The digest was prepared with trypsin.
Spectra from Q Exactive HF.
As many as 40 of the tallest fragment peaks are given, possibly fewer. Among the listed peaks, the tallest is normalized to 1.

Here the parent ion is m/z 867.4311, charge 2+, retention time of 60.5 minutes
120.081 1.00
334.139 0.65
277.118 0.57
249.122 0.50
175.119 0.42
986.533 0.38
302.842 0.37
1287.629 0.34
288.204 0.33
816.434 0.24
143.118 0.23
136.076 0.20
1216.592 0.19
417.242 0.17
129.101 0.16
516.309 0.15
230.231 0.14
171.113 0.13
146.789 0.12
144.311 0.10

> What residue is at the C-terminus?
R = arginine.

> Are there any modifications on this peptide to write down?
No modifications to list.

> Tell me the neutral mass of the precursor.
Using (m/z − 1.00728) × 2, the mass is 1732.848 Da.

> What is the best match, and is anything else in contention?
FEGLADDGINWVEIR - 99%

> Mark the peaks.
{"120.081": "immonium F", "334.139": "b3", "277.118": "b2", "249.122": "a2", "175.119": "y1", "986.533": "y8", "1287.629": "y11", "288.204": "y2", "816.434": "y6", "143.118": "internal-GL-28", "1216.592": "y10", "417.242": "y3", "516.309": "y4", "171.113": "internal-GL"}

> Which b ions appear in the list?
b2 and b3.

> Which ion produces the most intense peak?
m/z 120.081, ion immonium F, the immonium ion of phenylalanine.

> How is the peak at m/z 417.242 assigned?
The ion y3 accounts for m/z 417.242: the last 3 residues (EIR), charge 1+.

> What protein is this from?
Adenosine deaminase CECR1-A (IFM53868_10454, A0ABQ1BE83, Aspergillus udagawae), residues 266 to 280 (other genes whose proteins hold it: 6).